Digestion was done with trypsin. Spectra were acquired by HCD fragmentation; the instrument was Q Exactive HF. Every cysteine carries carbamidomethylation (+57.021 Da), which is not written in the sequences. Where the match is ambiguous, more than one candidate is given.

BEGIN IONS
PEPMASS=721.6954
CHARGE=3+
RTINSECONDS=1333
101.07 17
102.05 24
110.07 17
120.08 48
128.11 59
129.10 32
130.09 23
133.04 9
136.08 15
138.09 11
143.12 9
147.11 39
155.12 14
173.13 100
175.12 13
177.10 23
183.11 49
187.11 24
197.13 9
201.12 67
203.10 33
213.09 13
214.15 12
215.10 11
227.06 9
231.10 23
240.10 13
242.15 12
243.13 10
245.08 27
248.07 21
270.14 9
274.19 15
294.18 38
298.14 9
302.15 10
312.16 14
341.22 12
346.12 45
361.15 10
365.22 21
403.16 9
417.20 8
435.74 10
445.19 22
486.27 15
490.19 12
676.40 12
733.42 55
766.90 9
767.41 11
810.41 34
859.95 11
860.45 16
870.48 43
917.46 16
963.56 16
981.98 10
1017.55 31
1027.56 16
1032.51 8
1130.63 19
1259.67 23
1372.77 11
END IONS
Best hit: VTEDVSCLELFHGPTLAFK
Match probability: 0.99
Modifications: only the fixed ones
Molecular formula: C98H151N23O30S
Calculated monoisotopic mass: 2162.0718 Da
Precursor mass error: -3.4 ppm
Explained intensity: 75%
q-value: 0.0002
Observed mass: 2162.064 Da
Order not fixed by the main ion series: C7-L8, P14-L16
Fragment annotation:
  102.05 imm. E
  110.07 imm. H
  120.08 imm. F
  129.10 y1-H2O
  130.09 y1-NH3
  133.04 imm. C(cam)
  147.11 y1
  173.13 a2
  183.11 y3²⁺
  187.11 int(VS)
  201.12 b2
  203.10 int(TE-CO)
  213.09 int(TE-H2O)
  215.10 int(DV)
  227.06 int(ED-H2O)
  231.10 int(TE)
  243.13 int(LE)
  245.08 int(ED)
  248.07 int(SC)
  294.18 y2
  312.16 b3-H2O
  346.12 int(TED)
  361.15 int(SCL)
  365.22 y3
  403.16 int(CLE)
  417.20 a4
  435.74 y8²⁺
  445.19 b4
  676.40 y6
  733.42 y7
  766.90 y13²⁺
  810.41 y14²⁺
  859.95 y15²⁺
  860.45 y15²⁺ M+1
  870.48 y8
  917.46 y16²⁺
  981.98 y17²⁺
  1017.55 y9
  1032.51 y18²⁺
  1130.63 y10
  1259.67 y11